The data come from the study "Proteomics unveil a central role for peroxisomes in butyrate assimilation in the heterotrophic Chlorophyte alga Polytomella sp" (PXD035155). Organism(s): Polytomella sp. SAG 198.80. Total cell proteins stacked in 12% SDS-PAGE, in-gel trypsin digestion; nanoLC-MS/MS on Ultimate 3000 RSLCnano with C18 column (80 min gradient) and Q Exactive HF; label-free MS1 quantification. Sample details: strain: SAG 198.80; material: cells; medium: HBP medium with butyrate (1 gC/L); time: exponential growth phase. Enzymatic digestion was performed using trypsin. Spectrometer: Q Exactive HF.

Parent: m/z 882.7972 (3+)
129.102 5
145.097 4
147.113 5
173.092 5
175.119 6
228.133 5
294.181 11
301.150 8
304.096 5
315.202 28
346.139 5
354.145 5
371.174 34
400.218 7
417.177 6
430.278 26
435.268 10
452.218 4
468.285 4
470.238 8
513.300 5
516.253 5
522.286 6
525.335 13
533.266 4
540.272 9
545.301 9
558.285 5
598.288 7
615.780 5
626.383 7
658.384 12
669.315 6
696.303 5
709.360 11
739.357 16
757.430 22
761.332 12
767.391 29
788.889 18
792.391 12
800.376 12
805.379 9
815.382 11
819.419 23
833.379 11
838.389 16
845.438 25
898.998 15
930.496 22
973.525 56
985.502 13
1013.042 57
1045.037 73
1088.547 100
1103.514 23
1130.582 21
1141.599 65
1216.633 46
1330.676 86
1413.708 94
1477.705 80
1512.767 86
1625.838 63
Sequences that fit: {"TAQSGLGTAAVIVM(ox)NKDTDVIDAIAR": "99%"}
Chemical formula: C111H192N32O40S | Error: +0.1 ppm | Matched intensity: 54% | Cleavages seen: 15 of 25 | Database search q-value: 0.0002 | Source protein: NADH dehydrogenase [ubiquinone] flavoprotein 1, mitochondrial (PPAR00522_LOCUS14001, A0A7S0V3A3) | Stretches of unproven order: T1-A2, S4-L6, G7-A9, A10-V11, T18-V20, A23-A25
Ions assigned:
145.10  a2
173.09  b2
175.12  y1
228.13  internal GLG
301.15  b3
430.28  y4
540.27  b6-H2O
545.30  y5
558.29  b6
598.29  b7-NH3
658.38  y6
739.36  y13++
788.89  y14++
845.44  y15++
930.50  y17++
973.53  y9
1013.04  y20-CH4SO++
1045.04  y20++
1088.55  y10
1216.63  y11
1330.68  y12
1413.71  b15-NH3
1477.71  y13